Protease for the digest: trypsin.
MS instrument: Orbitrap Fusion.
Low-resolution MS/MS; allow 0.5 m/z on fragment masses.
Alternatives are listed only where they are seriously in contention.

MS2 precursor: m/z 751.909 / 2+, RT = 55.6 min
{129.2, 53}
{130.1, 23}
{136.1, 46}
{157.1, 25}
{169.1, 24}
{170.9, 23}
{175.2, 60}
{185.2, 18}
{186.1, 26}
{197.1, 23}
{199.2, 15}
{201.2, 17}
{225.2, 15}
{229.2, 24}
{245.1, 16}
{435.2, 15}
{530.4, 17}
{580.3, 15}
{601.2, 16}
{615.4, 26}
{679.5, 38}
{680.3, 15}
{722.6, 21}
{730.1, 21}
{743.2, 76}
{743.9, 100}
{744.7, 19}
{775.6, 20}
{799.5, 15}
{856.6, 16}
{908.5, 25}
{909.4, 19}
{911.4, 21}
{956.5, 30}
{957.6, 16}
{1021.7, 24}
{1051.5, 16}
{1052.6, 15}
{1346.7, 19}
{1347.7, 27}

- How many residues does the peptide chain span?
  It contains 12 residues.

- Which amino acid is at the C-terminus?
  R, arginine.

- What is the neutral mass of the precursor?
  1501.803 Da, where the mass equals 2 times (m/z − 1.00728).

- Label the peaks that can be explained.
  175.2 [y(1) +R], 908.5 [y(7)], 1021.7 [y(8) +L], 1346.7 [y(11) +PVE], 956.5 [b(8)], 157.1 [y(1)-H2O], 530.4 [y(4)-NH3], 129.2 [a(1)], 743.2 [precursor-H2O^2], 136.1 [imm Y], 909.4 [y(7) iso1], 957.6 [b(8) iso1]

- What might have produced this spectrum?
  RPVELPTYPFQR, 99%

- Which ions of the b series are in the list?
  b8.

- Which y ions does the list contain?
  y1, y7, y8 and y11.

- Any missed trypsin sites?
  No missed sites.

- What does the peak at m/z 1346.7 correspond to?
  The peak at m/z 1346.7 belongs to y(11), i.e. the last 11 residues (PVELPTYPFQR), charge 1+.